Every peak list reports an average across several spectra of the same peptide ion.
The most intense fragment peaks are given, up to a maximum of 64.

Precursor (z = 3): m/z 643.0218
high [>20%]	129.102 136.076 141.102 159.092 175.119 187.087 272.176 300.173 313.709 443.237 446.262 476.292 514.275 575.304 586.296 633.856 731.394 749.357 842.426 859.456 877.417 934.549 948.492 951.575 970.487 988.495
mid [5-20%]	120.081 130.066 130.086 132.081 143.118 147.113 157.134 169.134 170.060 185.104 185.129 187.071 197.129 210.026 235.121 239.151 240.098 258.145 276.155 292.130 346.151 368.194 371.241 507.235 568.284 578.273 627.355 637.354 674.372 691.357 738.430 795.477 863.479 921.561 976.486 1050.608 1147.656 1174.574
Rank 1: (+27.99)-RVGGSTYQVPVEVRPVR (fair, 75%); alternatively RVGGS(+27.99)TYQVPVEVRPVR (speculative, 15%); alternatively RVGGST(+27.99)YQVPVEVRPVR (speculative, 5%)
The site of the modification is ambiguous.
Matched peaks for the leading candidate: imm. Y 136.076; y1+ 175.119; y5++ 313.709; y8-NH3+ 934.549; b6+ 586.296; b8+ 877.417; y8++ 476.292; y8+ 951.575; b7+ 749.357; a9+ 948.492; y3+ 371.241; b9+ 976.486; b1+ 185.104; b6-H2O+ 568.284; y6-NH3+ 738.430

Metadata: The sample analysed here came from Escherichia coli. Frag. method: HCD.